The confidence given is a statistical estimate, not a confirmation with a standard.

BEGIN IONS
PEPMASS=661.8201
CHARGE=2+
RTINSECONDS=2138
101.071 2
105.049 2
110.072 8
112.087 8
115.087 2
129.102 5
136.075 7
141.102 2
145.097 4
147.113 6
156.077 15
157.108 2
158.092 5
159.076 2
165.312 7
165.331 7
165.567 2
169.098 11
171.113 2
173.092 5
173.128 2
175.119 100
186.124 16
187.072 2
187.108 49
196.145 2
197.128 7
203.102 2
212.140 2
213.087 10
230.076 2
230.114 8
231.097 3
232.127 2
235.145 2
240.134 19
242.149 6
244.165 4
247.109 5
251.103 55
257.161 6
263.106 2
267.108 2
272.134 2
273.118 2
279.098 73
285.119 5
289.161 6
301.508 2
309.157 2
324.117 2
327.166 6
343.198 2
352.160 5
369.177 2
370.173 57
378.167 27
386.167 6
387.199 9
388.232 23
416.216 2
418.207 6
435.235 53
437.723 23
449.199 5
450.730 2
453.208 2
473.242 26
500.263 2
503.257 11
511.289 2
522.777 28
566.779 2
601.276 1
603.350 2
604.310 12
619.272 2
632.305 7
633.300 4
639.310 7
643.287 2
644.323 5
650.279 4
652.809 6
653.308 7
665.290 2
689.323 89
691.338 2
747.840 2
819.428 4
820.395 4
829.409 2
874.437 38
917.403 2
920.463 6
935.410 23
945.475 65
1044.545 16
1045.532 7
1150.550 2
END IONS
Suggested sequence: DYVAK[Carbamidomethyl]GEDVNR
Conf.: 90%
Molecular formula: C55H87N17O21 | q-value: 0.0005 | Order taken from the database: none
Fragment assignments:
y1 +R	175.119
y2 +N	289.161
y3 +V	388.232
y4 +D	503.257
y5 +E	632.305
y6 +G	689.323
y7 +K[Carbamidomethyl]	874.437
y7 2+	437.723
y8 +A	945.475
y8 2+	473.242
y9 +V	1044.545
y9 2+	522.777
y10 2+ +Y	604.310
b2 +DY	279.098
b3 +V	378.167
b4 +A	449.199
b6 +K[Carbamidomethyl]G	691.338
b8 +ED	935.410
y1-H2O	157.108
y1-NH3	158.092
y2-NH3	272.134
b8-H2O	917.403
a2	251.103
prec-H2O 2+	652.809
prec-NH3 2+	653.308
int GE-CO	159.076
int VA	171.113
int GE	187.072
int AK[Carbamidomethyl]	257.161
imm(R-NH3)	112.087
imm(Y)	136.075

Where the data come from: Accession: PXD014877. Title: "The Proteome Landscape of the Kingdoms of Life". The sample: organism: Gallus gallus; fraction: high-pH fraction 7. Cleavage enzyme: trypsin. Spectra were acquired by HCD fragmentation; the instrument was Q Exactive.